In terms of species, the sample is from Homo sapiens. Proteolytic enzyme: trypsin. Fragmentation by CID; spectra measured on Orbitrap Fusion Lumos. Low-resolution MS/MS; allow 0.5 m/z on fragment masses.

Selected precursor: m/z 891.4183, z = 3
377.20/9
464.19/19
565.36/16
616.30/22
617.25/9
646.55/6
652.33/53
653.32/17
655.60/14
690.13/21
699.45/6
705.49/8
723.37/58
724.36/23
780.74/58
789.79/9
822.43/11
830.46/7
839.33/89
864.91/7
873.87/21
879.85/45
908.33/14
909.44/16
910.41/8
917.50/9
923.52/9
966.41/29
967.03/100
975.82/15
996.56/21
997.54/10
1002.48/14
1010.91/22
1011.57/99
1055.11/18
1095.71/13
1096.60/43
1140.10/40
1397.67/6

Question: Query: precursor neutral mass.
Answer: 2671.233 Da. Working: subtract the proton mass 1.00728 from the m/z, then multiply by 3.

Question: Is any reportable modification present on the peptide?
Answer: Yes, it is modified: a TMT 6/10/11-plex tag on the N-terminus.

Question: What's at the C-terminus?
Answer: The residue is arginine (R).

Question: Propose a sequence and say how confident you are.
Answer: [TMT6plex]-TSLDNYSDTTSYVSSVASTSSDR, confident

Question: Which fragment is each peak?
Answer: y3 at 377.20, y4 at 464.19, y5 at 565.36, b4 at 646.55, y6 at 652.33, y6 M+1 at 653.32, y7-H2O at 705.49, y7 at 723.37, y7 M+1 at 724.36, b12-H2O++ at 780.74, b12++ at 789.79, y8 at 822.43, b13++ at 839.33, y9 at 909.44, y9 M+1 at 910.41, b6 at 923.52, b16-H2O++ at 966.41, b16++ at 975.82, y10 at 996.56, y10 M+1 at 997.54, b17++ at 1010.91, y11 at 1095.71, b11-NH3 at 1397.67

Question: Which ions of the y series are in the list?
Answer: y3, y4, y5, y6, y7, y8, y9, y10 and y11.